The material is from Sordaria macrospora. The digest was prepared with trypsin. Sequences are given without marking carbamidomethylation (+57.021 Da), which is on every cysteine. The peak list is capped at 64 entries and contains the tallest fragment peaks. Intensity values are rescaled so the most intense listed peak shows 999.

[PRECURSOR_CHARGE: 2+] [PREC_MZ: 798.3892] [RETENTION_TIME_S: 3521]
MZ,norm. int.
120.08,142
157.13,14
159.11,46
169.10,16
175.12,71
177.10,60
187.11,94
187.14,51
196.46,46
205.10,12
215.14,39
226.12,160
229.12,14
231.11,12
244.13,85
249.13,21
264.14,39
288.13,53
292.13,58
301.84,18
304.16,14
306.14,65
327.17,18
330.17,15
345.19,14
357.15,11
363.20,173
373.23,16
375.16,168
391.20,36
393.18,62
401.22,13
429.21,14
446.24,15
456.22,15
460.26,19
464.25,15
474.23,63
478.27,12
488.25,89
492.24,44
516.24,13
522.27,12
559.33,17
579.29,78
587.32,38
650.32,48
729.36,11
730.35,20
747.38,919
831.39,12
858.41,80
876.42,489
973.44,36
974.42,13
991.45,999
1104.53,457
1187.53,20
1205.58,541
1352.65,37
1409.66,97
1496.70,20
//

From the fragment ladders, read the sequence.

The precursor at m/z 798.3892, charge 2+, has a neutral mass of 1594.764 Da.

From a start of water plus a proton (19.018), the y ions read from the C-terminal end:
y1 175.12: +156.10 = R
y2 304.16: +129.04 = E
y4 522.27: +218.11 = a gap (could be A + F, in either order)
y5 579.29: +57.02 = G
y6 650.32: +71.03 = A
y7 747.38: +97.06 = P
y8 876.42: +129.04 = E
y9 991.45: +115.03 = D
y10 1104.53: +113.08 = L/I
y11 1205.58: +101.05 = T
y12 1352.65: +147.07 = F
y13 1409.66: +57.01 = G
y14 1496.70: +87.04 = S
Difference between MH+ and the last y ion: 99.07 = V

b ions in order from the N-terminus, measured from a proton (1.007):
b2 187.11: +186.10 = a gap (could be S + V, in either order)
b3 244.13: +57.02 = G
b4 391.20: +147.07 = F
b5 492.24: +101.04 = T

Together the steps give VSGFTLDEPAG[gap 218.11]ER, with each open stretch written as its mass. Any L could be I.

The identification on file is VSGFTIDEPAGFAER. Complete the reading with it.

218.11 = FA (calculated 218.106)
Total: 1594.763 Da calculated, 1594.764 Da from the precursor.

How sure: confident
Labelled peaks: 175.12: y1+ | 304.16: y2+ | 522.27: y4+ | 579.29: y5+ | 650.32: y6+ | 747.38: y7+ | 876.42: y8+ | 991.45: y9+ | 1104.53: y10+ | 1205.58: y11+ | 1352.65: y12+ | 1409.66: y13+ | 1496.70: y14+ | 187.11: b2+ | 244.13: b3+ | 391.20: b4+ | 492.24: b5+ | 729.36: y7-H2O+ | 730.35: y7-NH3+ | 858.41: y8-H2O+ | 973.44: y9-H2O+ | 974.42: y9-NH3+ | 169.10: b2-H2O+ | 226.12: b3-H2O+ | 474.23: b5-H2O+ | 587.32: b6-H2O+ | 831.39: b8-H2O+ | 159.11: a2+ | 363.20: a4+ | 464.25: a5+ | 177.10: int(GF-CO) | 187.14: int(TI-CO) | 205.10: int(GF) | 215.14: int(TI) | 229.12: int(ID) | 231.11: int(FT-H2O) | 249.13: int(FT) | 288.13: int(GFT-H2O) | 292.13: int(SGF) | 306.14: int(GFT) | 330.17: int(TID) | 393.18: int(SGFT) | 120.08: F immonium